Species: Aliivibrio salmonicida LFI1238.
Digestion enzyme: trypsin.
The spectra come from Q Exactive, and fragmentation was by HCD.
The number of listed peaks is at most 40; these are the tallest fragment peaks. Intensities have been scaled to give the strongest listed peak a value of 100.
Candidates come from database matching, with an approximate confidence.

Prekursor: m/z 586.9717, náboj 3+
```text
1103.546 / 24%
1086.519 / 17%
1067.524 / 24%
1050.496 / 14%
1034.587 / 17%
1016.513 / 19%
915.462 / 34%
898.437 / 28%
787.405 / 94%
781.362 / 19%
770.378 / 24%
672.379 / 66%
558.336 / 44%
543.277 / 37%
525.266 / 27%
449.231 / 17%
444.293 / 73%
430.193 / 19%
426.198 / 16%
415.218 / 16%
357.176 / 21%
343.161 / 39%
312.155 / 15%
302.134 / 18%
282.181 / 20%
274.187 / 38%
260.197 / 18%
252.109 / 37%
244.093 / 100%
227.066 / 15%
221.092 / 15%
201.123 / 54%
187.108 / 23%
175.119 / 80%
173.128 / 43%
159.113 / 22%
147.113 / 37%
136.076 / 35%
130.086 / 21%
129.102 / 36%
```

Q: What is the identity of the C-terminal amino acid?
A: Arginine [R].

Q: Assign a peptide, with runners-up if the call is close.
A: LSVDQISTQDNNGLVR - near certain

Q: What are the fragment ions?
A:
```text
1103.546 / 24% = y10
1086.519 / 17% = y10-NH3
1067.524 / 24% = unassigned
1050.496 / 14% = unassigned
1034.587 / 17% = unassigned
1016.513 / 19% = y9
915.462 / 34% = y8
898.437 / 28% = y8-NH3
787.405 / 94% = y7
781.362 / 19% = unassigned
770.378 / 24% = y7-NH3
672.379 / 66% = y6
558.336 / 44% = y5
543.277 / 37% = b5
525.266 / 27% = b5-H2O
449.231 / 17% = y8-H2O²⁺
444.293 / 73% = y4
430.193 / 19% = int. SVDQ
426.198 / 16% = unassigned
415.218 / 16% = b4
357.176 / 21% = int. DQI
343.161 / 39% = int. VDQ
312.155 / 15% = unassigned
302.134 / 18% = int. SVD
282.181 / 20% = b3-H2O
274.187 / 38% = y2
260.197 / 18% = unassigned
252.109 / 37% = unassigned
244.093 / 100% = int. DQ
227.066 / 15% = unassigned
221.092 / 15% = unassigned
201.123 / 54% = b2
187.108 / 23% = int. SV
175.119 / 80% = y1
173.128 / 43% = a2
159.113 / 22% = int. SV-CO
147.113 / 37% = unassigned
136.076 / 35% = unassigned
130.086 / 21% = unassigned
129.102 / 36% = unassigned
```